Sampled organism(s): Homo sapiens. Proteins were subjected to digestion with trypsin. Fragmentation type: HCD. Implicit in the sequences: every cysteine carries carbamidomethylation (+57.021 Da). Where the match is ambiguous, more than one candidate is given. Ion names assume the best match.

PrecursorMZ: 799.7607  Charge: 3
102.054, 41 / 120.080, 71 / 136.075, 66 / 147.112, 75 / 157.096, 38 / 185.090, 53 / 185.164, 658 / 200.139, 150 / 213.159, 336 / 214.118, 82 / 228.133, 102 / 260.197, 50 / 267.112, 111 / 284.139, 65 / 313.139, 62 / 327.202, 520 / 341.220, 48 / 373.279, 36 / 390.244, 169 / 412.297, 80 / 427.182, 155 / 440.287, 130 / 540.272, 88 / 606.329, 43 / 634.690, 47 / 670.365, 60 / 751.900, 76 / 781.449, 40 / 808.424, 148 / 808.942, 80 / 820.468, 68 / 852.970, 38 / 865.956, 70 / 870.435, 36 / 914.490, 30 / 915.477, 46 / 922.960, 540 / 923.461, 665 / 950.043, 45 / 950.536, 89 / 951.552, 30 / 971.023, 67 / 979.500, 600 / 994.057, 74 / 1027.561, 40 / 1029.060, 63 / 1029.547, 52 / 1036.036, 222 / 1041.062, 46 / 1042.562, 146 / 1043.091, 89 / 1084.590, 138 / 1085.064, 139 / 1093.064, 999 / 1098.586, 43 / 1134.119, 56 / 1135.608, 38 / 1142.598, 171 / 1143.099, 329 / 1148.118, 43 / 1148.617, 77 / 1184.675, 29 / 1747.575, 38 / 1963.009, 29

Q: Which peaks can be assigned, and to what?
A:
| m/z | ion |
|---|---|
| 120.080 | imm F |
| 136.075 | imm Y |
| 147.112 | y1 |
| 185.164 | a2 |
| 200.139 | int NL-CO |
| 213.159 | b2 |
| 214.118 | int VN |
| 228.133 | int NL |
| 327.202 | b3 |
| 341.220 | int NLL |
| 390.244 | y3 |
| 440.287 | b4 |
| 808.424 | y13++ |
| 922.960 | y15++ |
| 923.461 | y15++ isotope |
| 979.500 | y16++ |
| 1036.036 | y17++ |
| 1093.064 | y18++ |
| 1142.598 | y19++ |
| 1143.099 | y19++ isotope |

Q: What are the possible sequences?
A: IVNLLNDLYTRFDTLTDSRK
Est. probability: 0.99
Other candidates: -

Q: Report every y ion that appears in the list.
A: y1, y3, y13, y15, y16, y17, y18 and y19.

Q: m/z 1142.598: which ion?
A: m/z 1142.598 is identified as y19++, representing the last 19 residues (VNLLNDLYTRFDTLTDSRK), charge 2+.